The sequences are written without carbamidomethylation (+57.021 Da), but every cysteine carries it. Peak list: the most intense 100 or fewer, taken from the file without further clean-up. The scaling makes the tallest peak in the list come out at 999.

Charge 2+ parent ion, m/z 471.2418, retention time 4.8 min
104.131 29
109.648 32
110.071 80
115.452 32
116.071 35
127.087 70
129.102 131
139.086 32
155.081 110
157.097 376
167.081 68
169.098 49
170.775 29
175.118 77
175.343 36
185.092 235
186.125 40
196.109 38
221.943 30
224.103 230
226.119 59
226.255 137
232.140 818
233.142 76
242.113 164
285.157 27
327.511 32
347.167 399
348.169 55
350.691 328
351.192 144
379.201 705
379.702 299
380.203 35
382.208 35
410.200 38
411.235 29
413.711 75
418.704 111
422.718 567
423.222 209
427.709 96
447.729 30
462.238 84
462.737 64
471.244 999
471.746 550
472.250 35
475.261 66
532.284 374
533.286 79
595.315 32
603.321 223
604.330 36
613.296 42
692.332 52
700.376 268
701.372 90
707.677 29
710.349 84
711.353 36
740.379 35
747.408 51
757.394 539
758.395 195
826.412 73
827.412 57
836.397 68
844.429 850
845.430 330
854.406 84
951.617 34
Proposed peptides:
  PSGPAGKDGR, 99%
Formula: C38H64N14O14
Monoisotopic mass: 940.4726 Da
Precursor error: -3.8 ppm
Matched intensity: 88%
Cleavages seen: 9 of 9
Source protein: Collagen alpha-2(I) chain (COL1A2, P08123)
Location: 1058-1067
Organism: Homo sapiens
Observed mass: 940.469 Da
Peptide ends: one end was not made by the enzyme
Labelled peaks: 127.087 -> internal-GP-28; 155.081 -> internal-GP; 157.097 -> a2; 167.081 -> b2-18; 169.098 -> internal-PA; 175.118 -> y1; 185.092 -> b2; 186.125 -> internal-GK; 224.103 -> b3-18; 226.119 -> internal-GPA; 232.140 -> y2; 233.142 -> y2+i; 242.113 -> b3; 347.167 -> y3; 348.169 -> y3+i; 350.691 -> y7^2; 351.192 -> y7^2+i; 379.201 -> y8^2; 379.702 -> y8^2+i; 380.203 -> y8^2+2i; 382.208 -> a5; 410.200 -> b5; 413.711 -> y9-18^2; 422.718 -> y9^2; 423.222 -> y9^2+i; 462.238 -> precursor-18^2; 462.737 -> precursor-18^2+i; 471.244 -> precursor^2; 471.746 -> precursor^2+i; 472.250 -> precursor^2+2i; 475.261 -> y4; 532.284 -> y5; 533.286 -> y5+i; 595.315 -> b7; 603.321 -> y6; 604.330 -> y6+i; 692.332 -> b8-18; 700.376 -> y7; 710.349 -> b8; 711.353 -> b8+i; 757.394 -> y8; 758.395 -> y8+i; 826.412 -> y9-18; 827.412 -> y9-18+i; 844.429 -> y9; 845.430 -> y9+i

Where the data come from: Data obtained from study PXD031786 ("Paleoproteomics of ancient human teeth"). Organism: Homo sapiens. Conditions of this sample: material: ancient tooth. The enzyme used for digestion was trypsin. The mass spectrometer used for acquisition was Orbitrap Exploris 480.